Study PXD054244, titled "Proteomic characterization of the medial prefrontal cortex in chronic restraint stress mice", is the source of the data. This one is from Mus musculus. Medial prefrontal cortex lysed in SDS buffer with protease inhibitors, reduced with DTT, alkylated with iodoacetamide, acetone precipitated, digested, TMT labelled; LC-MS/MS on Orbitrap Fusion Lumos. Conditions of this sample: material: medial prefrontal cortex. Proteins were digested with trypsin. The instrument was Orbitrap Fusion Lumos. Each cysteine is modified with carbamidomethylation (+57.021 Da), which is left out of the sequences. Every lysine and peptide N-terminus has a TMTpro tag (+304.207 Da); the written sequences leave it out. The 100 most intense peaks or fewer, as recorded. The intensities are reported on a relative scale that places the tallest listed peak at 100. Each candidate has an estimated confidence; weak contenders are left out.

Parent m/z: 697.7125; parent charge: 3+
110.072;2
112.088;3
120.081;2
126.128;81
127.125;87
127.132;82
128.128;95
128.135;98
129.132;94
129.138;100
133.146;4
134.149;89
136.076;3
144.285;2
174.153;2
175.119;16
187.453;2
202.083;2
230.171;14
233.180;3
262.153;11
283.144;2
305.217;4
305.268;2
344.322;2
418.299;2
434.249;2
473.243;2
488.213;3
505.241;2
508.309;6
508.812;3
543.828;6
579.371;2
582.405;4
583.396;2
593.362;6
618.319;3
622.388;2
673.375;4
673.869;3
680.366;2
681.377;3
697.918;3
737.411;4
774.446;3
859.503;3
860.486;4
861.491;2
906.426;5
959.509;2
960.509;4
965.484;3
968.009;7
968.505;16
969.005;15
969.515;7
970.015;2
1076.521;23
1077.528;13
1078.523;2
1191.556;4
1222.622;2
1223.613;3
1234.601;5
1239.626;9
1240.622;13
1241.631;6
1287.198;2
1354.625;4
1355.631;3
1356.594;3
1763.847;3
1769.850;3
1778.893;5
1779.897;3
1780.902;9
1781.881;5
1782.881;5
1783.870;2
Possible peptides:
1. KYDAVCQINSER, 0.99
Species: Mus musculus
Measured neutral mass: 2090.116 Da
Peaks accounted for: 175.119 = y1; 505.241 = y4; 618.319 = y5; 906.426 = y7; 1076.521 = y9; 1191.556 = y10; 1354.625 = y11; 508.309 = b3++; 543.828 = b4++; 593.362 = b5++; 673.375 = b6++; 737.411 = b7++; 488.213 = y4-NH3; 112.088 = imm(R-NH3); 136.076 = imm(Y); 305.217 = whole tag; 126.128 = reporter ion; 127.125 = reporter ion; 127.132 = reporter ion; 128.128 = reporter ion; 128.135 = reporter ion; 129.132 = reporter ion; 129.138 = reporter ion; 133.146 = reporter ion; 134.149 = reporter ion; 508.812 = b3++ M+1; 1077.528 = y9 M+1; 1078.523 = y9 M+2; 1355.631 = y11 M+1